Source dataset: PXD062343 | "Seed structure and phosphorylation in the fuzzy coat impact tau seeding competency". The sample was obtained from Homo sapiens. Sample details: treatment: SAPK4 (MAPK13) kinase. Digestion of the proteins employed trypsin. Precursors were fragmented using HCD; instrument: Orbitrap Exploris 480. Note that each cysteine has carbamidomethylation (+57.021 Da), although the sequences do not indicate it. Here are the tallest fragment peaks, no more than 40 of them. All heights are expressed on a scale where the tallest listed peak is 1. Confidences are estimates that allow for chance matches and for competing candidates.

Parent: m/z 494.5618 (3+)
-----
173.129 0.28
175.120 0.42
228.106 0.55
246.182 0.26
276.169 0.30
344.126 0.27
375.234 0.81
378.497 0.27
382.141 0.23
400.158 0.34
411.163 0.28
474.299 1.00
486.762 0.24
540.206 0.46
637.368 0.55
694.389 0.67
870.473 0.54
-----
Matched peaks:
mz,ion
175.120,y1
276.169,y2
344.126,b6(2+)
375.234,y3
411.163,b4
474.299,y4
540.206,b5
637.368,y5
694.389,y6
Candidate: H[Oxidation]ADAEM[Oxidation]TGYVVTR
Probability correct: 0.70
Alternative assignments: anything else (confidence 0.30)
Measured neutral mass: 1480.664 Da